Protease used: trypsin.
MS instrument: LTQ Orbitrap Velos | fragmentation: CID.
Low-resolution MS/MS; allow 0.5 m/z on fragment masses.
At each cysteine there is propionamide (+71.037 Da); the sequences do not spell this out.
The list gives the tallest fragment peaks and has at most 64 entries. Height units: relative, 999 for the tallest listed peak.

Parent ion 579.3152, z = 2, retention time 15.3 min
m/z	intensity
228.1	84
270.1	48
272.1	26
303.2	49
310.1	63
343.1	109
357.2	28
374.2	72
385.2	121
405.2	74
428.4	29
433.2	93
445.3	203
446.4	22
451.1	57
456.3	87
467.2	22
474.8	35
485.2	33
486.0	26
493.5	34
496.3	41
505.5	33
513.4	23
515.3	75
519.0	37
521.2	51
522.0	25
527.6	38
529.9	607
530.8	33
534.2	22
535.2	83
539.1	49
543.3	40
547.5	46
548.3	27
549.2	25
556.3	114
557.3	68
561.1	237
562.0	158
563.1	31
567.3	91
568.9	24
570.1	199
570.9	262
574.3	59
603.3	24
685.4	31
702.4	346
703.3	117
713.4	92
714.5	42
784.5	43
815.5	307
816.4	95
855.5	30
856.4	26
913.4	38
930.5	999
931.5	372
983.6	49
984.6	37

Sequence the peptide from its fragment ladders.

The precursor sits at m/z 579.3152 with charge 2+, so the neutral mass is 1156.616 Da.

y ladder as read from the C-terminus, with water plus a proton (19.018) as the base:
y2 303.2: +284.2 = a gap that could be F + H, or H + M(+15.99), or K/Q + R
y3 374.2: +71.0 = A
y4 445.3: +71.1 = A
y5 574.3: +129.0 = E
y6 702.4: +128.1 = K/Q
y7 815.5: +113.1 = L/I
y8 930.5: +115.0 = D
From the last y ion to the intact peptide (MH+): 227.1 = a gap that could be A + R, or K/Q + V, or L/I + N

Reading from the N-terminal end, the b series starts at a proton (1.007):
b2 228.1: +227.1 = a gap that could be A + R, or K/Q + V, or L/I + N
b3 343.1: +115.0 = D
b4 456.3: +113.2 = L/I
b6 713.4: +257.1 = a gap that could be A + W, or E + K/Q, or R + T
b7 784.5: +71.1 = A
b8 855.5: +71.0 = A
b9 983.6: +128.1 = K/Q
Final b -> MH+ less water: 156.0 = R

From these steps alone: [227.1 Da]DL(K/Q)EAA(K/Q)R. L is written for L/I.

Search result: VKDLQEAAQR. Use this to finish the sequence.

The gap of 227.1 is VK, calculated 227.163.
The peptide's calculated mass is 1156.620 Da.

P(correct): 99%
Annotated peaks:
b2	228.1
y2	303.2
b3	343.1
y3	374.2
y4	445.3
y4 isotope	446.4
b4	456.3
y9(2+)	529.9
y5-H2O	556.3
b5-NH3	567.3
parent-H2O(2+)	570.1
y5	574.3
y6	702.4
y6 isotope	703.3
b6	713.4
b6 isotope	714.5
b7	784.5
y7	815.5
y7 isotope	816.4
b8	855.5
y8	930.5
y8 isotope	931.5
b9	983.6
b9 isotope	984.6